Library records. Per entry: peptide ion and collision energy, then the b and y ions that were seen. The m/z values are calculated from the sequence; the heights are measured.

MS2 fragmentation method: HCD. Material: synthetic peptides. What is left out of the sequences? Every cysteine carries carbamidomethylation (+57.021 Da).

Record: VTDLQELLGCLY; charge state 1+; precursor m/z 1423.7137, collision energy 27
BEGIN PEAKS
201.123  3.7 = b2
295.165  2.6 = y2
316.150  10.4 = b3
429.234  13.6 = b4
455.196  4.9 = y3
557.293  25.8 = b5
625.301  7.3 = y5
686.336  71.4 = b6
738.385  21.1 = y6
799.420  100.0 = b7
912.504  57.3 = b8
969.525  23.4 = b9
995.487  3.4 = y8
1108.571  0.7 = y9
1129.556  20.9 = b10
1242.640  7.1 = b11
END PEAKS

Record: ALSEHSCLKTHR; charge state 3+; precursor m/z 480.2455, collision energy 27
BEGIN PEAKS
175.119  4.0 = y1
185.128  10.1 = b2
271.164  0.6 = y4 2+
272.160  1.4 = b3
312.178  1.0 = y2
327.706  0.5 = y5 2+
407.721  0.8 = y6 2+
413.226  5.1 = y3
451.237  5.7 = y7 2+
519.767  17.2 = y8 2+
538.262  0.9 = b5
541.320  2.8 = y4
584.288  7.7 = y9 2+
627.804  100.0 = y10 2+
632.809  2.5 = b11 2+
654.405  0.4 = y5
684.346  7.0 = y11 2+
785.325  0.6 = b7
814.435  1.6 = y6
898.409  1.0 = b8
901.467  3.1 = y7
END PEAKS

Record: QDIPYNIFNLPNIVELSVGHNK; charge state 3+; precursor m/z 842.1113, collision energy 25
BEGIN PEAKS
147.113  4.1 = y1
244.093  19.1 = b2
261.156  10.6 = y2
357.177  100.0 = b3
377.714  2.0 = y7 2+
398.215  4.3 = y3
455.236  16.2 = y4
491.769  5.2 = y9 2+
548.311  3.3 = y10 2+
554.305  8.7 = y5
617.293  5.4 = b5
641.337  25.8 = y6
653.859  69.6 = y12 2+
710.401  12.1 = y13 2+
731.336  14.7 = b6
754.421  17.8 = y7
767.423  15.3 = y14 2+
840.957  77.9 = y15 2+
844.420  42.6 = b7
883.463  27.8 = y8
897.499  19.1 = y16 2+
954.521  15.7 = y17 2+
982.532  27.7 = y9
1036.052  9.7 = y18 2+
1084.579  95.0 = y19 2+
1095.616  5.6 = y10
1105.531  12.8 = b9
1132.589  2.1 = b20 2+
1209.659  4.7 = y11
1218.615  17.8 = b10
1306.711  43.5 = y12
1419.795  3.9 = y13
1429.711  4.1 = b12
1533.838  5.1 = y14
1680.907  3.2 = y15
END PEAKS